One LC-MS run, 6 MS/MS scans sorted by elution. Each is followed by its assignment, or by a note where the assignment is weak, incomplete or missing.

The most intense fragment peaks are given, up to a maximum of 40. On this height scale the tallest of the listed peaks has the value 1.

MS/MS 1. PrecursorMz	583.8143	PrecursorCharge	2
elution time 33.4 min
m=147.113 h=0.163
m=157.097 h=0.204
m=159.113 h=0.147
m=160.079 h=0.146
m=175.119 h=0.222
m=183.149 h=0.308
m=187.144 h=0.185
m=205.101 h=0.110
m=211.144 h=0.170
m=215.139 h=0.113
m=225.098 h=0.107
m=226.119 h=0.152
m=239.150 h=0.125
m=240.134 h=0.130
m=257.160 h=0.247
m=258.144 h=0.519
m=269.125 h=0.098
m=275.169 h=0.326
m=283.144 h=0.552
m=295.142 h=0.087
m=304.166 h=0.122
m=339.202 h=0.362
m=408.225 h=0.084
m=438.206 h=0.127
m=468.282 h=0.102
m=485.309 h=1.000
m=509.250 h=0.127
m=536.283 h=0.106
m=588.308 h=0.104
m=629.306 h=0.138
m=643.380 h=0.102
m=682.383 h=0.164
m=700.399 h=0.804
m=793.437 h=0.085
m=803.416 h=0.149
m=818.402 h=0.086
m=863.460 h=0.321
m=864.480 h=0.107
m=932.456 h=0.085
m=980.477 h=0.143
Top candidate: GVFYGGTPIQK
Reliability: 99%
Alternatives: -
Elemental formula: C55H83N13O15 | Calculated monoisotopic mass: 1165.6132 Da | Taxon: Madurella mycetomatis | Order not shown by the fragments: G1-V2, G6-T7, P8-I9
Marked peaks: {"y1": 147.113, "y2": 275.169, "y4": 485.309, "y6": 643.380, "y7": 700.399, "y8": 863.460, "b2": 157.097, "b3": 304.166, "y2-H2O": 257.160, "y2-NH3": 258.144, "y4-NH3": 468.282, "y7-H2O": 682.383, "internal PI-CO": 183.149, "internal PI": 211.144, "internal PIQ": 339.202}

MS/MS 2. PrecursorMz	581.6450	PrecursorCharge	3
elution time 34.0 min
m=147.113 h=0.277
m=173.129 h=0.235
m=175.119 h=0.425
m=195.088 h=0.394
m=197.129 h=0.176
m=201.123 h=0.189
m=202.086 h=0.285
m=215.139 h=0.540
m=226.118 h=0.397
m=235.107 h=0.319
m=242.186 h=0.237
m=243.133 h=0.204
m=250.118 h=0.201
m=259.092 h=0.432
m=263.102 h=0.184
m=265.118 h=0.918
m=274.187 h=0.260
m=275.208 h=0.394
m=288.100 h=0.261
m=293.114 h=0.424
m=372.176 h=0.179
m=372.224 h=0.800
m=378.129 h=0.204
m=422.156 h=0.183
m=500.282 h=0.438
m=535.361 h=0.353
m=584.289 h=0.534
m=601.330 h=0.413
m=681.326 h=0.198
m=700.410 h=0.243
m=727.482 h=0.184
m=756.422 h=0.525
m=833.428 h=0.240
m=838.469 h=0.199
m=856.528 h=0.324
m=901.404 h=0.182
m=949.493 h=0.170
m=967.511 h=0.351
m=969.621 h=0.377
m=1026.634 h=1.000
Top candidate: YEEIIKETSN(deam)FIKK
Reliability: 98%
Alternatives: -
Elemental formula: C80H127N17O26 | Calculated monoisotopic mass: 1741.9138 Da | Taxon: Madurella mycetomatis | Order not shown by the fragments: Y1-E2, I4-K6, T8-N10, F11-I12
Marked peaks: {"y1": 147.113, "y2": 275.208, "y4": 535.361, "y7": 838.469, "y8": 967.511, "b2": 293.114, "b3": 422.156, "y8-H2O": 949.493, "a2": 265.118, "internal EEI": 372.176}

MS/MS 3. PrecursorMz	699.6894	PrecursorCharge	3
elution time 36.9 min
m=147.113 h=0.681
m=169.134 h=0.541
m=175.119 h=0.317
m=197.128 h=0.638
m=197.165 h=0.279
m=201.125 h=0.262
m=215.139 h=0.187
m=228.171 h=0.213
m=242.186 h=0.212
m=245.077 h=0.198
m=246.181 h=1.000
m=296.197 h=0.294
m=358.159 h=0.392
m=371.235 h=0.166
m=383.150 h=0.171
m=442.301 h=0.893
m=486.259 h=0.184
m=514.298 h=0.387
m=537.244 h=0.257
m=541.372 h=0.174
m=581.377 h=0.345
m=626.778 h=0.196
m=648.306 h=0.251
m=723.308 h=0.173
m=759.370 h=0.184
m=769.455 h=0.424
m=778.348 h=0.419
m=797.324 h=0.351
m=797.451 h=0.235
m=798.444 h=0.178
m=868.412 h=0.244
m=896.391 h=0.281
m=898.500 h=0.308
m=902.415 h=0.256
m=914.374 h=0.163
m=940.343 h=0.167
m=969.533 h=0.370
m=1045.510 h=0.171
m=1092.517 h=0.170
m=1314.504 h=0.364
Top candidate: KLEDLC(cam)PSTHNMEVPVVK via the M+1 peak
Reliability: 99%
Alternatives: -
Elemental formula: C90H150N24O29S2 | Calculated monoisotopic mass: 2095.0442 Da | Taxon: Madurella mycetomatis | Order not shown by the fragments: K1-L2, E3-D4, L5-C6, P7-N11, M12-E13, P15-V16
Marked peaks: {"y1": 147.113, "y2": 246.181, "y4": 442.301, "y5": 541.372, "b2": 242.186, "b4": 486.259, "b6": 759.370, "b11^2+": 648.306, "b13^2+": 778.348, "y2-H2O": 228.171, "internal VPV": 296.197, "internal LED": 358.159, "internal HNM": 383.150, "internal PSTHN": 537.244}

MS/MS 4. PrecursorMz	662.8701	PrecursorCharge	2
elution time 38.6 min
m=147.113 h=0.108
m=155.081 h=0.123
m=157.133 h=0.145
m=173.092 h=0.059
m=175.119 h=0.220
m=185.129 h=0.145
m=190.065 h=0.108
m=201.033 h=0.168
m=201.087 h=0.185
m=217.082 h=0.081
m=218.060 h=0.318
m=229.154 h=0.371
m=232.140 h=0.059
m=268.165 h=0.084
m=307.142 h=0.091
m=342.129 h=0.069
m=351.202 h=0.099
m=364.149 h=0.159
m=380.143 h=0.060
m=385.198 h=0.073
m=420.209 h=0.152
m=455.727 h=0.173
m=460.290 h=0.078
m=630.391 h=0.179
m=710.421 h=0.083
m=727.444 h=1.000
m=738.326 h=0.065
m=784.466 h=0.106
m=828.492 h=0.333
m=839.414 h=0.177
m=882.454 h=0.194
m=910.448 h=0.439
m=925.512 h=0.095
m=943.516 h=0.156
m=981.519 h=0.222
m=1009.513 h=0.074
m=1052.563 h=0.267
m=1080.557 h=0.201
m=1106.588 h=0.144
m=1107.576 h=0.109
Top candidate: GNARPTGGAGAVALL
Reliability: 65%
Alternatives: -
Marked peaks: {"b10": 839.414, "b10^2+": 420.209, "b11": 910.448, "b11^2+": 455.727, "b12": 1009.513, "b13": 1080.557, "a11": 882.454, "a12": 981.519, "a13": 1052.563}

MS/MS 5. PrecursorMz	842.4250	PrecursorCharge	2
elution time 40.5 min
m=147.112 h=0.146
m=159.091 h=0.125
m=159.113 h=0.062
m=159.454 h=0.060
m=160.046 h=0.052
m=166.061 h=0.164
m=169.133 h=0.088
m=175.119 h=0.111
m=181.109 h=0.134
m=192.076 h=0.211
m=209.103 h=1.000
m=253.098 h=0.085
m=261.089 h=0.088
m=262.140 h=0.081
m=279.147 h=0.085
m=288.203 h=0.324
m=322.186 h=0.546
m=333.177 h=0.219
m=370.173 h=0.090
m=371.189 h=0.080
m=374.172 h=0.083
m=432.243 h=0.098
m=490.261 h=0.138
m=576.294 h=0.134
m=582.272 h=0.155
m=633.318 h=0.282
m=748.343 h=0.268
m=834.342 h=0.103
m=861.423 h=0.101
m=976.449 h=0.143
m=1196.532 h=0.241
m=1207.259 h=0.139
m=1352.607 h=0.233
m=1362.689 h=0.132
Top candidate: AHLMEIQIN(deam)GGSVADK
Reliability: 90%
Alternatives: -
Elemental formula: C71H118N20O25S | Calculated monoisotopic mass: 1682.8298 Da | Taxon: Madurella mycetomatis | Order not shown by the fragments: A1-H2, M4-E5, I6-Q7, G11-S12
Marked peaks: {"y1": 147.112, "y2": 262.140, "y3": 333.177, "y4": 432.243, "y6": 576.294, "y7": 633.318, "y8": 748.343, "y9": 861.423, "b2": 209.103, "b3": 322.186, "b5": 582.272, "a2": 181.109, "internal ME": 261.089, "internal EIQ": 371.189, "internal LME": 374.172}

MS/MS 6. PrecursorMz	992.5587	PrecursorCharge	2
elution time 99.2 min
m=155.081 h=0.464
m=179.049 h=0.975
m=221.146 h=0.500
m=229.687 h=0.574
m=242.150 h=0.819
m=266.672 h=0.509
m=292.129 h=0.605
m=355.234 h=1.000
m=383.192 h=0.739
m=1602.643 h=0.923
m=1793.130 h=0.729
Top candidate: IQLIDNLLDKVNTLVIC(cam)
Reliability: 90%
Alternatives: -
Elemental formula: C88H154N22O27S | Calculated monoisotopic mass: 1983.1074 Da | Taxon: Madurella mycetomatis | Order not shown by the fragments: I1-Q2, I4-V15
Marked peaks: {"y1": 179.049, "y2": 292.129, "b2": 242.150, "b3": 355.234}

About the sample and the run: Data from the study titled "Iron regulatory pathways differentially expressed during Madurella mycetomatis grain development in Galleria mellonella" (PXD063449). The sample material stems from Madurella mycetomatis. Madurella mycetomatis grain formation was studied in a Galleria mellonella larval infection model by transcriptomics. Conditions of this sample: strain: MM55; material: mycelia; treatment: iron limitation; time: 7 days; medium: iron-deplete yeast nitrogen base with glucose and glutamine, pH 6.5; extract: SDS lysate, FASP tryptic digest. Proteins were proteolysed with trypsin. These are HCD spectra acquired on Q Exactive.